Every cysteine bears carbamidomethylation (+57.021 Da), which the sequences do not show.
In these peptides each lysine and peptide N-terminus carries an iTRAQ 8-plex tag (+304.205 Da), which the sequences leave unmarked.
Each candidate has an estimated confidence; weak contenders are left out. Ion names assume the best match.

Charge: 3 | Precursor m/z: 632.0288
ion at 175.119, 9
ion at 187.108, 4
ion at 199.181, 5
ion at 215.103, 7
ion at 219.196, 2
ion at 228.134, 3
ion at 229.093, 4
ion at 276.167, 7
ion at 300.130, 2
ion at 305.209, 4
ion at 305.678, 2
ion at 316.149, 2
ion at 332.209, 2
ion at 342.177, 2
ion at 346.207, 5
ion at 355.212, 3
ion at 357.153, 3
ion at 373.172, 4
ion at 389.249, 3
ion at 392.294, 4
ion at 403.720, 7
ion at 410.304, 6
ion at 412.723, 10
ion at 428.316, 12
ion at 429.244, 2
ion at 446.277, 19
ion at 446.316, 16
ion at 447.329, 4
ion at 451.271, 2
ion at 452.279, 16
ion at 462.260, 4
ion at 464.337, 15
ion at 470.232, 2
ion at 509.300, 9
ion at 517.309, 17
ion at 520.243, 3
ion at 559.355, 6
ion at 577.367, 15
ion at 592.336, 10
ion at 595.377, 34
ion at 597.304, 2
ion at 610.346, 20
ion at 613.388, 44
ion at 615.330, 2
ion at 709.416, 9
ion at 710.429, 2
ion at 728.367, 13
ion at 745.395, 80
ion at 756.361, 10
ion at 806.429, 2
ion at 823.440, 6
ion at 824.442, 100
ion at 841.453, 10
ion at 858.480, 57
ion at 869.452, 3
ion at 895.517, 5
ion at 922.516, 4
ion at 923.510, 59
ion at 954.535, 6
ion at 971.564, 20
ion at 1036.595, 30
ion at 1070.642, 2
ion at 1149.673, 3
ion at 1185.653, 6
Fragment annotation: 824.442 b5; 745.395 y7; 923.510 b6; 858.480 y8; 1036.595 b7; 971.564 y9; 610.346 b3; 446.277 y4; 517.309 y5; 452.279 b1; 728.367 y7-NH3; 841.453 y8-NH3; 592.336 b3-H2O; 175.119 y1; 709.416 b4; 509.300 b2; 276.167 y2; 215.103 internal-VD; 1185.653 y11; 954.535 y9-NH3; 895.517 a6; 187.108 internal-VD-CO; 305.209 tag ion; 373.172 internal-GTVD; 229.093 internal-NN; 228.134 internal-IN; 389.249 y3; 357.153 internal-NNAG; 1149.673 b8; 1070.642 y10; 300.130 internal-NNA; 342.177 internal-INN; 316.149 internal-TVD; 806.429 b5-H2O; 429.244 y4-NH3
Proposed sequence: FGTVDVLINNAGITR
Match confidence: near certain, 99%
Not ruled out: n/a
Modifications: only the fixed ones
Explained intensity: 70%
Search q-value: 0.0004
Protein match: 3-oxoacyl-[acyl-carrier-protein] reductase (FABG, B7G1R8)
Position in protein: 84-98
Species: Phaeodactylum tricornutum
Precursor neutral mass: 1893.065 Da
Order taken from the database: none

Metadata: Taxonomy: Phaeodactylum tricornutum. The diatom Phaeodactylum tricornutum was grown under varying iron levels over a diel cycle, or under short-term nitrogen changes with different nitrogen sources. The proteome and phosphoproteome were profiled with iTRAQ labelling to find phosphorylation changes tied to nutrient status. Conditions of this sample: material: cells. Digestion protease: trypsin. MS instrument: LTQ Orbitrap Velos.